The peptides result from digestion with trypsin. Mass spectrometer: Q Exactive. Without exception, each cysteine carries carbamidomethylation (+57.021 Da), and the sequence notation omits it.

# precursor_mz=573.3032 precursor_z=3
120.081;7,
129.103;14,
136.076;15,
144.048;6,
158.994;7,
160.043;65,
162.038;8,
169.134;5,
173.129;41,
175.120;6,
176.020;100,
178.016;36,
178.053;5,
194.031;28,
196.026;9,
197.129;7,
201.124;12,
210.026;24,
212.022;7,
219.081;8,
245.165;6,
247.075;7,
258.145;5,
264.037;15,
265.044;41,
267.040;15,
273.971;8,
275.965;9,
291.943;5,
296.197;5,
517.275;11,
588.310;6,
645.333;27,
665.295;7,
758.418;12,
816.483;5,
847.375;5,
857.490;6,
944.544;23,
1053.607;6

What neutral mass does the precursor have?
1716.888 Da, i.e. (m/z − 1.00728) × 3.

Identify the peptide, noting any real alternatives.
#1 DMYVGVPVVIGAGGVER | very high

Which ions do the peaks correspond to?
* 136.076 = immonium Y
* 175.120 = y1
* 219.081 = a2
* 247.075 = b2
* 517.275 = y5
* 588.310 = y6
* 645.333 = y7
* 665.295 = b6
* 758.418 = y8
* 857.490 = y9
* 1053.607 = y11

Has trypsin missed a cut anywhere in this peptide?
There are none.

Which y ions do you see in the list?
y1, y5, y6, y7, y8, y9 and y11.